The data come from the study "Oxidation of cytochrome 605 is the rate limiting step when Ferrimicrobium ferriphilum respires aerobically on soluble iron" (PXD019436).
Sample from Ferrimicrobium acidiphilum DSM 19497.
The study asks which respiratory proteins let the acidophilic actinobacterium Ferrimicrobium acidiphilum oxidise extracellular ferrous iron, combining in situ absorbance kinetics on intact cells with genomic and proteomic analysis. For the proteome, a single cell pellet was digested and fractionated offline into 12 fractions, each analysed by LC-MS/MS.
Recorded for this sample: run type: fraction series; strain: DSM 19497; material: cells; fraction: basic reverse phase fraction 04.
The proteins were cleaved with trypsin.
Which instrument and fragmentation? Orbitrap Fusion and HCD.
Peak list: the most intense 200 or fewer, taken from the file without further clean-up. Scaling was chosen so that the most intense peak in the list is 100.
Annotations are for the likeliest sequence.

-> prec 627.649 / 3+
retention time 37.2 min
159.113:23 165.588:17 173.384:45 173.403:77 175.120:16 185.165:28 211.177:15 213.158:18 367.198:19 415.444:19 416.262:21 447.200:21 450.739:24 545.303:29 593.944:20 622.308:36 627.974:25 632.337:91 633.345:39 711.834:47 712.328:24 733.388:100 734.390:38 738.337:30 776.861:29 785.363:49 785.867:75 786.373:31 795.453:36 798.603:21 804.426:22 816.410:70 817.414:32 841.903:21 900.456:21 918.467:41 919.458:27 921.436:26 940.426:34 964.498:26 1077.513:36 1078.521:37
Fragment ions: y1 +R = 175.12; y3 +QI = 416.26; y4 +E = 545.30; y5 +S = 632.34; y6 +T = 733.39; y6^2 = 367.20; y7 +A = 804.43; y9 +GG = 918.47; b2 +VL = 213.16; b7 = 816.41; b10 +FGG = 1077.51; y9-18 = 900.46; y9-18^2 = 450.74; a2 = 185.17; y5 13C = 633.35; y6 13C = 734.39; b7 13C = 817.41; b10 13C = 1078.52
Proposed sequence: VLDHFGFFGGATSEQIR - 0.99
Modifications: none
Theoretical neutral mass: 1879.9217 Da
Intensity explained: 47%
Bonds covered: 9 of 16
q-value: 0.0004